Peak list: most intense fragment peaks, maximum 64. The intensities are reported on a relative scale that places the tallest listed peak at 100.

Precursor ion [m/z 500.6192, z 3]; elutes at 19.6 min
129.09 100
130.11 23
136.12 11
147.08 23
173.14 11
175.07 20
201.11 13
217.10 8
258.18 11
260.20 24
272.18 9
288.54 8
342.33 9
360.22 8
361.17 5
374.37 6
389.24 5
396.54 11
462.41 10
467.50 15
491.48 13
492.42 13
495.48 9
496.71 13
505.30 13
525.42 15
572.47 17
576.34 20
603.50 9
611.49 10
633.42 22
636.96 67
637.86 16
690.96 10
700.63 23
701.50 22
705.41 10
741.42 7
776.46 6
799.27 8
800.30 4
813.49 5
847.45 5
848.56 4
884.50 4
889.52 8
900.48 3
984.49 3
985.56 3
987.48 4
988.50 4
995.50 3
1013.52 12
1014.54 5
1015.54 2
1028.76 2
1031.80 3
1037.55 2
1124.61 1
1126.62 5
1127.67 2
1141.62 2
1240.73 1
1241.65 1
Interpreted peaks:
mz,ion
147.08,y1 +K
260.20,y2 +L
374.37,y3 +N
258.18,b2 +QE
572.47,b5 +LNS
1013.52,b9
1126.62,b10 +L
1240.73,b11 +N
129.09,y1-18
342.33,b6-18^2
995.50,b9-18
1014.54,b9 iso1
1127.67,b10 iso1
1241.65,b11 iso1
Rank 1: QELNSEIAKLNLK (0.98)
Theoretical neutral mass: 1498.8355 Da
Share of listed intensity explained: 30%

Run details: The sample was prepared from Homo sapiens. Experimental condition: strain: HEK; material: cell lysate; extract: GFP-Trap immunoprecipitation, on-bead trypsin/LysC digest; time: 2 days after transfection. Digestion: trypsin. Precursors were fragmented using HCD; instrument: Orbitrap Fusion. MS2 resolution: low (0.5 m/z tolerance).